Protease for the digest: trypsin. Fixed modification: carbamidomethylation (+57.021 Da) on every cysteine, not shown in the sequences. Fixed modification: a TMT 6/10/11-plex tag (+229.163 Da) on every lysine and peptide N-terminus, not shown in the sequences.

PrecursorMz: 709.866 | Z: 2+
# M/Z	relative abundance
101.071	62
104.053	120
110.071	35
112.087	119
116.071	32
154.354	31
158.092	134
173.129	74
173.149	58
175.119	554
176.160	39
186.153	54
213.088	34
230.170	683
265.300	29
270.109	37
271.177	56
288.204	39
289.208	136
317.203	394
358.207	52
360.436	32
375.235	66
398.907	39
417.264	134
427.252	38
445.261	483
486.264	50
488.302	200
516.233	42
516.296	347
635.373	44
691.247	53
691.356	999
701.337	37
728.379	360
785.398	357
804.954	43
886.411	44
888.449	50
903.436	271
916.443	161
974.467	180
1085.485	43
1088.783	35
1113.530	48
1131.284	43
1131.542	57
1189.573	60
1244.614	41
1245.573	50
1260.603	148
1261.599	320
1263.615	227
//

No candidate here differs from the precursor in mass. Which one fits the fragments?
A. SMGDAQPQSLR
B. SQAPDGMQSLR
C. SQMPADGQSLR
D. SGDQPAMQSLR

B, i.e. SQAPDGMQSLR. b and y ion matches: 7 for A, 14 for B, 9 for C and 8 for D.

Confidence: 0.99
Ion assignments:
- Q immonium, 101.07
- M immonium, 104.05
- R-NH3 immonium, 112.09
- y1-NH3, 158.09
- y1, 175.12
- int(PD), 213.09
- whole tag, 230.17
- int(PDG), 270.11
- y2-NH3, 271.18
- y2, 288.20
- a1, 289.21
- b1, 317.20
- y3-NH3, 358.21
- y3, 375.24
- a2, 417.26
- b2-H2O, 427.25
- b2, 445.26
- y4-NH3, 486.26
- a3, 488.30
- b3, 516.30
- y6, 691.36
- b5, 728.38
- b6, 785.40
- y8-NH3, 886.41
- a7, 888.45
- y8, 903.44
- b7, 916.44
- y9, 974.47
- b9-H2O, 1113.53
- b9, 1131.54
- b10, 1244.61